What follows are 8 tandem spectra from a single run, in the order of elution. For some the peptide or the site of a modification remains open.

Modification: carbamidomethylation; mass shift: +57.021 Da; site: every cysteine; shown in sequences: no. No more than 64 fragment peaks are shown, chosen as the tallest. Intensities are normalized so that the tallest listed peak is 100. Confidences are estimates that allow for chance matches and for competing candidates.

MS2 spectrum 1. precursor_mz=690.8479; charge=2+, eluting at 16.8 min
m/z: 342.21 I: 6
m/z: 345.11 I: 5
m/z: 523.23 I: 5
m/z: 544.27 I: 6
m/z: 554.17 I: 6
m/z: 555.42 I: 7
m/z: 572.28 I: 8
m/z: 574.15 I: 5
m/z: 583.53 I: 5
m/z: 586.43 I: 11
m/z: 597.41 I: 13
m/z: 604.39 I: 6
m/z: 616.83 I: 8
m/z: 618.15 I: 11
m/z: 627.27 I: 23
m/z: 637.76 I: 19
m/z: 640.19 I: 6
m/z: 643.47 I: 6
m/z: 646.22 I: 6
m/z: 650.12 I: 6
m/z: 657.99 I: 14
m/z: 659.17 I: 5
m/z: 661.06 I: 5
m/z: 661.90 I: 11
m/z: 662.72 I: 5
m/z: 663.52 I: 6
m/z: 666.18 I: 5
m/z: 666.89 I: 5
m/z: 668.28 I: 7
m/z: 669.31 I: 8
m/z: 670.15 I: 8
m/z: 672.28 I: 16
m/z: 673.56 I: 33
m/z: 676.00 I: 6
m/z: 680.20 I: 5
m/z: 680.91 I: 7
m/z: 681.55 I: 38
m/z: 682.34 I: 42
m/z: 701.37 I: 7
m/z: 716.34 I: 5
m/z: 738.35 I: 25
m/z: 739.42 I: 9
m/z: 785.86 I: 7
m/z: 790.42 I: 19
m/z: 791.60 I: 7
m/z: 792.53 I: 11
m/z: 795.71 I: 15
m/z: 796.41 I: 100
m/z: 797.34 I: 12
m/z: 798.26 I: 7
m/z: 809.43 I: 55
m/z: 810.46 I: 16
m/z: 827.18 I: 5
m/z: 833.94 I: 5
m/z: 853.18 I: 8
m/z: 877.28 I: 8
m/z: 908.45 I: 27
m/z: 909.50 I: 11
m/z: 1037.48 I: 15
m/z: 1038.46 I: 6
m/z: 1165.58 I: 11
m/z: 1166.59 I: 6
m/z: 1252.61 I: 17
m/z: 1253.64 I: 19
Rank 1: KSQEVATNANYR 99%
Annotation:
523.23 y4
544.27 a5
555.42 b5-NH3
572.28 b5
627.27 y11++
643.47 b6
682.34 precursor-H2O++
738.35 y6
739.42 y6 13C
809.43 y7
810.46 y7 13C
908.45 y8
909.50 y8 13C
1037.48 y9
1038.46 y9 13C
1165.58 y10
1166.59 y10 13C
1252.61 y11

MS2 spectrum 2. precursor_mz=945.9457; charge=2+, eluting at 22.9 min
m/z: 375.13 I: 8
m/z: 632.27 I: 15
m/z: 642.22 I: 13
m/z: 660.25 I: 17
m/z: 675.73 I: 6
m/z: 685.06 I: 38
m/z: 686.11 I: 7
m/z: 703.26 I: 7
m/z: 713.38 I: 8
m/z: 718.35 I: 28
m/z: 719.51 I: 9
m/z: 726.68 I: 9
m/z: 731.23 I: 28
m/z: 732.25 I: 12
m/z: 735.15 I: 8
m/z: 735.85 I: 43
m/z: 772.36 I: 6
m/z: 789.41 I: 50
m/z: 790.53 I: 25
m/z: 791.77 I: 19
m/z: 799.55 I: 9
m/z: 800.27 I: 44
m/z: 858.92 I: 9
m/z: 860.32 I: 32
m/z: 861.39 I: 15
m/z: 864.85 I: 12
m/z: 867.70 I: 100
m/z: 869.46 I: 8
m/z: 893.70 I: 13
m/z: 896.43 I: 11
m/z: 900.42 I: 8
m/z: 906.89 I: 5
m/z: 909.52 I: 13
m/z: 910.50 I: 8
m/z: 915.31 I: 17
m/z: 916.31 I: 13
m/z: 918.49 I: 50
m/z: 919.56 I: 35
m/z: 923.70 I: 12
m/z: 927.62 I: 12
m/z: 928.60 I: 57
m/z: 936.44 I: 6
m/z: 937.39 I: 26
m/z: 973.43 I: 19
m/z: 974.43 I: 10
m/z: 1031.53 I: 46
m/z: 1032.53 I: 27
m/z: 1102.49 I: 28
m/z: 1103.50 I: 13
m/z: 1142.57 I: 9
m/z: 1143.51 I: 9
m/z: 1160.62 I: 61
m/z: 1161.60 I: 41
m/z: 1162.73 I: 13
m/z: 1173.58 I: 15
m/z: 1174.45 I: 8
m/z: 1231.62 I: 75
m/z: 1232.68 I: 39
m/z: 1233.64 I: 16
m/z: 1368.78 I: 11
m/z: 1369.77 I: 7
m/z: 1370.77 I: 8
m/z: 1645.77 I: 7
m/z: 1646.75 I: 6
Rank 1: YEETHAELEASQKEAR 99%
Annotation:
375.13 y3
632.27 a5
642.22 b5-H2O
660.25 b5
685.06 y12++
703.26 a6
713.38 b6-H2O
718.35 y6
719.51 y6 13C
731.23 b6
732.25 b6 13C
735.85 y13++
772.36 y7-NH3
789.41 y7
790.53 y7 13C
800.27 y14++
858.92 b15++
860.32 b7
861.39 b7 13C
900.42 y8-H2O
918.49 y8
919.56 y8 13C
973.43 b8
974.43 b8 13C
1031.53 y9
1032.53 y9 13C
1102.49 b9
1103.50 b9 13C
1142.57 y10-H2O
1143.51 y10-NH3
1160.62 y10
1161.60 y10 13C
1173.58 b10
1174.45 b10 13C
1231.62 y11
1232.68 y11 13C
1368.78 y12
1369.77 y12 13C
1370.77 b12-H2O
1645.77 b14
1646.75 b14 13C

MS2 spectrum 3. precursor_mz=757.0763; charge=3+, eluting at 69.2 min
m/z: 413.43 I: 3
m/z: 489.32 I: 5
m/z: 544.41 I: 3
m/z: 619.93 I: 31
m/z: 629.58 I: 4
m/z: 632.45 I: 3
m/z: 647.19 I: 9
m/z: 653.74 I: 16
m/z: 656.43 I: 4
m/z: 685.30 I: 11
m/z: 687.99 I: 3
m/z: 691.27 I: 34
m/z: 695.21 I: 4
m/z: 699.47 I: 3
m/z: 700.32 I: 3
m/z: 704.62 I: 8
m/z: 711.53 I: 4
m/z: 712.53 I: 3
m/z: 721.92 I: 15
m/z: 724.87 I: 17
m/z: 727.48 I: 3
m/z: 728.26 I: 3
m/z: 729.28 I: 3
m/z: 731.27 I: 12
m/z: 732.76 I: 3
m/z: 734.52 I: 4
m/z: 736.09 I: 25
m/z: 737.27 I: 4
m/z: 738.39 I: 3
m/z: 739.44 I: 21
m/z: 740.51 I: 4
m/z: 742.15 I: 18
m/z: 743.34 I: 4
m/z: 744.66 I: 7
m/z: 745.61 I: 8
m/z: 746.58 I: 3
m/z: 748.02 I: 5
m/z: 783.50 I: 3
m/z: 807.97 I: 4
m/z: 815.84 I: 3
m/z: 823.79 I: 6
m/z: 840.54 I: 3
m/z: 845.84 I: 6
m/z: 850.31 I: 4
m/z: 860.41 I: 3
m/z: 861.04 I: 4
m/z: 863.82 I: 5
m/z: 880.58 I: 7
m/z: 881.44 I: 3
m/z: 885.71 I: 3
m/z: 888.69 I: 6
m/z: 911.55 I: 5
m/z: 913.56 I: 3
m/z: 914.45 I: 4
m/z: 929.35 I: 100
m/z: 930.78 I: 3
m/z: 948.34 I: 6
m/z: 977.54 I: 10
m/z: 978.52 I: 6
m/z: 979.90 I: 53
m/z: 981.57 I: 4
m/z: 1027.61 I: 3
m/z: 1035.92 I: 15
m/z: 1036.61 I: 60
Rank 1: VVITPEIKHFQPEVQWYR 90%
Annotation:
413.43 b4
619.93 y14+++
647.19 b11++
653.74 y15+++
691.27 y16+++
929.35 y14++
977.54 y7
978.52 y7 13C
979.90 y15++
1035.92 y16++

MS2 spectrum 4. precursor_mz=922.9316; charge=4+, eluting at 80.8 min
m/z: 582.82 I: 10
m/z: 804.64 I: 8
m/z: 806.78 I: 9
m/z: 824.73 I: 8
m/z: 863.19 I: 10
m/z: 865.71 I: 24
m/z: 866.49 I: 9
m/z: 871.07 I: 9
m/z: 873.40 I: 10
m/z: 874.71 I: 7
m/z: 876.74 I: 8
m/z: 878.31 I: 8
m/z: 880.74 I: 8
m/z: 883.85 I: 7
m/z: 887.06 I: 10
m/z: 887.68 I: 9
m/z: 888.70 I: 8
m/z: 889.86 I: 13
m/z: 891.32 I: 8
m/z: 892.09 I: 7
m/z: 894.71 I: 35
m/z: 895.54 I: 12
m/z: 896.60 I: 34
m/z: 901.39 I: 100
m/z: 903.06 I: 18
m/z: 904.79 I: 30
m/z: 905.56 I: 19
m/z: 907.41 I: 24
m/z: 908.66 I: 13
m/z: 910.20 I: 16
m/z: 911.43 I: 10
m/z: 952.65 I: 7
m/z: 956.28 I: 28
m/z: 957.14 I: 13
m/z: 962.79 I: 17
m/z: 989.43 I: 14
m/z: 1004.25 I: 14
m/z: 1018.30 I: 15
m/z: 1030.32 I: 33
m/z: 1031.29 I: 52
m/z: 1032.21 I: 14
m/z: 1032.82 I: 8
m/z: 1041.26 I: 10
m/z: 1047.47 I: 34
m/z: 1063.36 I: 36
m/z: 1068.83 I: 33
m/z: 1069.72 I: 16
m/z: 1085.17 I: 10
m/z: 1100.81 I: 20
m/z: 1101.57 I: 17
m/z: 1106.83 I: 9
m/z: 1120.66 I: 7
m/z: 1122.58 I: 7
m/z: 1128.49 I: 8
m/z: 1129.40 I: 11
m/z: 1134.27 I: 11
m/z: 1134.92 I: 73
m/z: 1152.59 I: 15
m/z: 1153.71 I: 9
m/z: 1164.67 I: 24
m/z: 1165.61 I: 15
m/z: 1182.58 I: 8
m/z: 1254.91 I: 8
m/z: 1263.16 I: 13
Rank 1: CQTLVSDADYRNYLHQWTCLPDQNDVIHAR 90%
Annotation:
952.65 y8
1100.81 y27+++
1164.67 y10
1165.61 y10 13C
1263.16 b20++

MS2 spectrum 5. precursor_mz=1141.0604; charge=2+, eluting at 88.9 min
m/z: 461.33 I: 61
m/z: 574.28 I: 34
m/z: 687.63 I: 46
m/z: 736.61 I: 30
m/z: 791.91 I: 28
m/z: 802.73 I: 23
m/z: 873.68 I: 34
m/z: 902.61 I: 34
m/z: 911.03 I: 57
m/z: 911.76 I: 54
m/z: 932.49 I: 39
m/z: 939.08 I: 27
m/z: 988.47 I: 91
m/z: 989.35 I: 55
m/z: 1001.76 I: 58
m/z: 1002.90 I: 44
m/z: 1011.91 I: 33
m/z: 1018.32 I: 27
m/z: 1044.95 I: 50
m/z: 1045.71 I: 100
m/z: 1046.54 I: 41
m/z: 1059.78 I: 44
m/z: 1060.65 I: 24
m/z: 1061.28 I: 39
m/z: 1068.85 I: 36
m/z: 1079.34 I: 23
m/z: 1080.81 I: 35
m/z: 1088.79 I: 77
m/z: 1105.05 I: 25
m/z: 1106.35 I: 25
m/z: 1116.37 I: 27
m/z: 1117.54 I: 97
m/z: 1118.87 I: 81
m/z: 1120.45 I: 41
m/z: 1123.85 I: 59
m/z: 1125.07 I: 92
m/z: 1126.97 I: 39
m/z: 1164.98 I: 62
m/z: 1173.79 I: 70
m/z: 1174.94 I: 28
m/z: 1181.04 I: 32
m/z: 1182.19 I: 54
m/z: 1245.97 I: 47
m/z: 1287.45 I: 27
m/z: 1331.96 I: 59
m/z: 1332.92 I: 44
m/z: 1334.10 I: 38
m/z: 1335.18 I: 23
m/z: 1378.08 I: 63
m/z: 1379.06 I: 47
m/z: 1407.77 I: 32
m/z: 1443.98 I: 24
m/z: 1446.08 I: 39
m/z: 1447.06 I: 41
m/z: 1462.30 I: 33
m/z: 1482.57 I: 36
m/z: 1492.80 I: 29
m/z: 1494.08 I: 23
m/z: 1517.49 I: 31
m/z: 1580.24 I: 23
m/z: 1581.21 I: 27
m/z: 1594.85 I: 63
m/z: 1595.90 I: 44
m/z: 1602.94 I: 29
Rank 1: [Gln->pyro-Glu]-QAYDLQSDNVYKADLQWLK 99%
Annotation:
461.33 b4
687.63 y5
802.73 y6
873.68 y7
1001.76 y8
1002.90 y8 13C
1117.54 b10
1164.98 y9
1378.08 y11
1379.06 y11 13C
1492.80 y12
1594.85 b14
1595.90 b14 13C

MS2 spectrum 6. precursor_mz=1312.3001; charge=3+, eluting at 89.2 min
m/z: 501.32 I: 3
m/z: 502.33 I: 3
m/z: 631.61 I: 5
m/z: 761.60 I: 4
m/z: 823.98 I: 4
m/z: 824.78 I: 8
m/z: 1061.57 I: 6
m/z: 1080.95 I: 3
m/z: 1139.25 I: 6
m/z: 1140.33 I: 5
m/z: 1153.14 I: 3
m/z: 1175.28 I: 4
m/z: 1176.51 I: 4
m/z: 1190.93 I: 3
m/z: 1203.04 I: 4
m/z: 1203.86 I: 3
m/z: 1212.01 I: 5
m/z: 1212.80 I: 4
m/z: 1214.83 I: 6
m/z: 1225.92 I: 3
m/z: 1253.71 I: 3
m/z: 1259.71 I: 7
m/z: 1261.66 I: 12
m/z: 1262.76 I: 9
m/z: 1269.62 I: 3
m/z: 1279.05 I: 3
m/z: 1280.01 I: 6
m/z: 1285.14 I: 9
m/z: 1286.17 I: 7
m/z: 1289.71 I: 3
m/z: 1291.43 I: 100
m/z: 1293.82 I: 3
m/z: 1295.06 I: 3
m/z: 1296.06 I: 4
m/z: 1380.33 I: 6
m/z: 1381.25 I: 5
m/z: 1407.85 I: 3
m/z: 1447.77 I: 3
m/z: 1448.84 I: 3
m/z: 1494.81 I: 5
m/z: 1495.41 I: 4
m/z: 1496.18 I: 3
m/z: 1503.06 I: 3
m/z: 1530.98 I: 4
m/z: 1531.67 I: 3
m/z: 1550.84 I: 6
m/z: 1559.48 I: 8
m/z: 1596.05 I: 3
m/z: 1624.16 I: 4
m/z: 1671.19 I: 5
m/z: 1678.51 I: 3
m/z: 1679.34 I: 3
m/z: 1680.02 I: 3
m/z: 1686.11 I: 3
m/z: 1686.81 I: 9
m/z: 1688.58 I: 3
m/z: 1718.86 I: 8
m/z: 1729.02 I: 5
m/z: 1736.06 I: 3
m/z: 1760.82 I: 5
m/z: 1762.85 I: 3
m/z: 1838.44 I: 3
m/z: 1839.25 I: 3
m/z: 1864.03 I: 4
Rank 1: MVALM[Oxidation]QEKNDLQLQVQSEADSLADAEERCDQLIK 90%; or M[Oxidation]VALMQEKNDLQLQVQSEADSLADAEERCDQLIK 10%
Annotation (best match):
501.32 y4
1139.25 y20++
1176.51 b10
1203.04 y21++
1259.71 y22++
1261.66 y10
1262.76 y10 13C
1289.71 b11
1380.33 y24++
1447.77 y12
1448.84 y12 13C
1494.81 y26++
1530.98 b13
1686.81 y29++
1760.82 y30++
1762.85 y15
1838.44 b32++

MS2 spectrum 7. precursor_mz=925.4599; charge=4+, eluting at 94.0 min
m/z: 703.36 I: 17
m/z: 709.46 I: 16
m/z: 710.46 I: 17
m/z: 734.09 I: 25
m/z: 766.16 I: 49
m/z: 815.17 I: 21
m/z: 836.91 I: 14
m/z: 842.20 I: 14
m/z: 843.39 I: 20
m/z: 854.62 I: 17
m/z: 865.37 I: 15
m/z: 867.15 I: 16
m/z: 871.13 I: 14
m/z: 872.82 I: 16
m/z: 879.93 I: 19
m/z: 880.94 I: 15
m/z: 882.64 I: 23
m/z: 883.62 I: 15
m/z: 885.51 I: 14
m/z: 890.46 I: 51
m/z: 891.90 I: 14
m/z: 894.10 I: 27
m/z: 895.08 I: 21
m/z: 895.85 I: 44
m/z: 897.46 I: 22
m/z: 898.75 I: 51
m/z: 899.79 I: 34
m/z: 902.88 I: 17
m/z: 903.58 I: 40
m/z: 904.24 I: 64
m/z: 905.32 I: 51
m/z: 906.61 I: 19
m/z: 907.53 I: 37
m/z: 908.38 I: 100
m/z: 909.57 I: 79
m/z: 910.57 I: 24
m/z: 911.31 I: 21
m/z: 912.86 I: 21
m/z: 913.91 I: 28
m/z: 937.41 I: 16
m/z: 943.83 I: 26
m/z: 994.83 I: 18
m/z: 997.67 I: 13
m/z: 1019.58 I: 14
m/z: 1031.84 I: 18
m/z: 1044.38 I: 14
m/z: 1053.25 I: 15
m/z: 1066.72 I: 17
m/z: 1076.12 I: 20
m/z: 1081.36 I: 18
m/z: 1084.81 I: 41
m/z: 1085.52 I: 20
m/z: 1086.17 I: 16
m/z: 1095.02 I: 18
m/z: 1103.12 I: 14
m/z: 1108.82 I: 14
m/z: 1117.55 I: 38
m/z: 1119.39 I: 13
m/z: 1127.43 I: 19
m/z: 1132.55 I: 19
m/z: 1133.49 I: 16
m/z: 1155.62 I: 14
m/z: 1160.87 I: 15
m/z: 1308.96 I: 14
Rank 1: FTQAGSEVSALLGRIPSAVGYQPTLATDM[Oxidation]GTMQER 30%; or FTQAGSEVSALLGRIPSAVGYQPTLATDMGTM[Oxidation]QER 25%; or something else 45%
Annotation (best match):
703.36 y6-H2O or b7-H2O
709.46 b14++
766.16 b15++
907.53 b9
1053.25 b21++
1084.81 y31+++ or y20++
1117.55 b22++
1155.62 y10

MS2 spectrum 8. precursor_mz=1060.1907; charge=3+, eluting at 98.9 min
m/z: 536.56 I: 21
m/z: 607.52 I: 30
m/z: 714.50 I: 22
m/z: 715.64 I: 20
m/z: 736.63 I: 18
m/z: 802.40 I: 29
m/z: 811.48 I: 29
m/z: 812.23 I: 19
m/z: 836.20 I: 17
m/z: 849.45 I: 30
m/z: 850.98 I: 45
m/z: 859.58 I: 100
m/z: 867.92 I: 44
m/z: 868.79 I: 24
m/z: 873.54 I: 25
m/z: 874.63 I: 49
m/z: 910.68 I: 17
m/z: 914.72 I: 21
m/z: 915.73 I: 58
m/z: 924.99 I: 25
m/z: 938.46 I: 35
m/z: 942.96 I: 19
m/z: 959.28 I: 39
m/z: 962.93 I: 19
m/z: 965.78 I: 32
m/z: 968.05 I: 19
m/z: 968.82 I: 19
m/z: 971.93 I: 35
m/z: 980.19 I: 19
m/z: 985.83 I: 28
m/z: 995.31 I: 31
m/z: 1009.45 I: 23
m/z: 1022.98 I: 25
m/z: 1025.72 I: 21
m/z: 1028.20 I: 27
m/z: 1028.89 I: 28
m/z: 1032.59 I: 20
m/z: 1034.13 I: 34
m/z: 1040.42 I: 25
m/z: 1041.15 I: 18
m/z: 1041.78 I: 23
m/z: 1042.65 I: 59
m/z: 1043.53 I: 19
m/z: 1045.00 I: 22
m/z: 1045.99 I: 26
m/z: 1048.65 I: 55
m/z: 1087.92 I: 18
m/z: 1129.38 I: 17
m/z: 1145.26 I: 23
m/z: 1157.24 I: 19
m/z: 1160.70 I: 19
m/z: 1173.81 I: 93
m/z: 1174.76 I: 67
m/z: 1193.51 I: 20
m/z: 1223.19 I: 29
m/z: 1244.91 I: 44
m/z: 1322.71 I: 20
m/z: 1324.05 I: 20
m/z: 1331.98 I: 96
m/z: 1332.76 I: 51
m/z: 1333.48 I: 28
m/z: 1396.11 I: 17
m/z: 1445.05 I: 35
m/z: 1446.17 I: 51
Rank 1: EEATSGKM[Oxidation]QGTLEDQIISANPLLEAFGNAK 90%
Annotation:
536.56 y5
607.52 y6
736.63 y7
811.48 b15++
849.45 y8
867.92 b16++
915.73 b17-H2O++
959.28 b18-H2O++
962.93 y9
965.78 y18++
968.05 b18++
1041.78 y10-H2O
1173.81 y11
1174.76 y11 13C
1244.91 y12
1331.98 y13
1396.11 b26++
1445.05 y14

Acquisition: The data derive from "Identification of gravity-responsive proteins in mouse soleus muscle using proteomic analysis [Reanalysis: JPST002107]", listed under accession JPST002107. Sample organism: Mus musculus. Proteomic study of mouse soleus muscle under altered gravity (spaceflight, hypergravity and hindlimb unloading) to find gravity-responsive proteins linked to muscle and bone loss. Muscles from male C57BL/6J mice were analysed against matched controls, and soluble and insoluble protein fractions appear to have been measured separately. Sample conditions: strain: C57BL/6J; material: soleus muscle; treatment: hindlimb unloading. Protease used: trypsin. The measurements were made on LTQ Orbitrap Elite. MS2 resolution: low (0.5 m/z tolerance).